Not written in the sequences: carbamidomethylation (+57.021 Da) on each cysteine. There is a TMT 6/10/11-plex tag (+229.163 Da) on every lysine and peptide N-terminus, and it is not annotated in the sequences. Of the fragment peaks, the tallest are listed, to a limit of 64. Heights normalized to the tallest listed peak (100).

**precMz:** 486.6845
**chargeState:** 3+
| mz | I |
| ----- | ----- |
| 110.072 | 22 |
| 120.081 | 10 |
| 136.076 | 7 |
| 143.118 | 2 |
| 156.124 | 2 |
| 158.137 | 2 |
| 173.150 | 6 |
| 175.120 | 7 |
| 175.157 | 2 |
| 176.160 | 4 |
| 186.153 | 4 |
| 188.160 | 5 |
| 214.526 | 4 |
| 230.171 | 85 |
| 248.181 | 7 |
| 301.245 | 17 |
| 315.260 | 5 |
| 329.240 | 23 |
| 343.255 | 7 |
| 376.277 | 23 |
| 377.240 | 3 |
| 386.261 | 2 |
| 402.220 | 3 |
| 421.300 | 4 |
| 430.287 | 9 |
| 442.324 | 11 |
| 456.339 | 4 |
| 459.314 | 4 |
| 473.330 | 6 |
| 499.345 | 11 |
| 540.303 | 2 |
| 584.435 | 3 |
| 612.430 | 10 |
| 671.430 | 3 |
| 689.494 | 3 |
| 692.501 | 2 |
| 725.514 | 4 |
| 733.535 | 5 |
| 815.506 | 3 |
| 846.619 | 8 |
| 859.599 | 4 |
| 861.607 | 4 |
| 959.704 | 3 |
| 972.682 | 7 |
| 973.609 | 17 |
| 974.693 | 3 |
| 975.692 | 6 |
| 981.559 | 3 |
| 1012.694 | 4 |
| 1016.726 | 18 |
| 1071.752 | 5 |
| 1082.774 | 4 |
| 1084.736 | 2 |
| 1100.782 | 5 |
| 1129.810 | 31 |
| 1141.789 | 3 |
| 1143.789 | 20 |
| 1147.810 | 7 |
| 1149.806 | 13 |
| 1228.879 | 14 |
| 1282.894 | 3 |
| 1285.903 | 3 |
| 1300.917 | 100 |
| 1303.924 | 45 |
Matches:
1. VLGILKK (prob. 0.99)
PTMs: only the fixed ones | Elemental formula: C61[13C]12H131N12[15N]3O14 | Theoretical neutral mass: 1457.0314 Da | Precursor mass error: +0.2 ppm | Explained intensity: 38% | Bond coverage: 6 of 6 | From protein: Terminal uridylyltransferase 4 (TUT4, Q5TAX3) | Residues: 432-438 | Organism: Homo sapiens | Stretches of unproven order: none
Peak labels:
  230.17 intact tag
  301.25 a1
  329.24 b1
  376.28 y1
  442.32 b2
  499.35 b3
  584.44 a4
  612.43 b4
  725.51 b5
  733.54 y2
  846.62 y3
  959.70 y4
  1016.73 y5
  1082.77 b6
  1129.81 y6

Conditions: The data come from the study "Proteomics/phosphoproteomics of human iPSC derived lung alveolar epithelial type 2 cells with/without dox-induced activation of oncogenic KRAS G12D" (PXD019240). This sample is of Homo sapiens origin. Sample details: strain: iPSC line with NKX2-1 GFP and SFTPC tdTomato reporters; material: iPSC-derived alveolar epithelial type 2 cells; genotype: doxycycline-inducible KRAS G12D in AAVS1; extract: whole proteome; tmt mix: doxycycline vs vehicle. The digestion used trypsin. The experiment used Q Exactive HF-X as its mass spectrometer. Note that fragments of known charge are reported as if singly charged.